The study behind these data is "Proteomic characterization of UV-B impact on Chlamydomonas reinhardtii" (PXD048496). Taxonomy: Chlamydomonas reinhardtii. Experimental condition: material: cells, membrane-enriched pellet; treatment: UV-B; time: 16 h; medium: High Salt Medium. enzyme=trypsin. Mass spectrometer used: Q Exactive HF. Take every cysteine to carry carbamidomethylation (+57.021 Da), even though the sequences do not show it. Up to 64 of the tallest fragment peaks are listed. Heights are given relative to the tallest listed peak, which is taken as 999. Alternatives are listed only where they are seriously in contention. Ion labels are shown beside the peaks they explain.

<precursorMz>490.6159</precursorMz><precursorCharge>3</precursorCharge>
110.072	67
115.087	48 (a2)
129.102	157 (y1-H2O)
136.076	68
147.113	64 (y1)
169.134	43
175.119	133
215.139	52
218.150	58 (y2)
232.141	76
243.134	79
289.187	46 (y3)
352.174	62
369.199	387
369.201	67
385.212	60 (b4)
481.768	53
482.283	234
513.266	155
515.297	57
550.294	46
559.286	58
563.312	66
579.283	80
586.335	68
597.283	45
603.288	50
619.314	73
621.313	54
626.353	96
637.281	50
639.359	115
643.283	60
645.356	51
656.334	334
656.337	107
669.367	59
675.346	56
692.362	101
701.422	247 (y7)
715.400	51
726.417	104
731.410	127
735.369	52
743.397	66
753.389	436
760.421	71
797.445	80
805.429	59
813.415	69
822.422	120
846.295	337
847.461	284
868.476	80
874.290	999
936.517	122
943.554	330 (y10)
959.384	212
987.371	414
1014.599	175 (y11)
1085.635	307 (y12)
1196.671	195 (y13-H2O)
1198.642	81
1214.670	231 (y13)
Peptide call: AAIEAAGGKAEVLAAK - 99%
PTMs: none | Mass error: +0.6 ppm | Explained intensity: 22% | Cleavages seen: 8 of 15 | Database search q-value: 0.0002 | Source protein: Large ribosomal subunit protein uL15/eL18 domain-containing protein (CHLRE_14g612450v5, A0A2K3CXF2)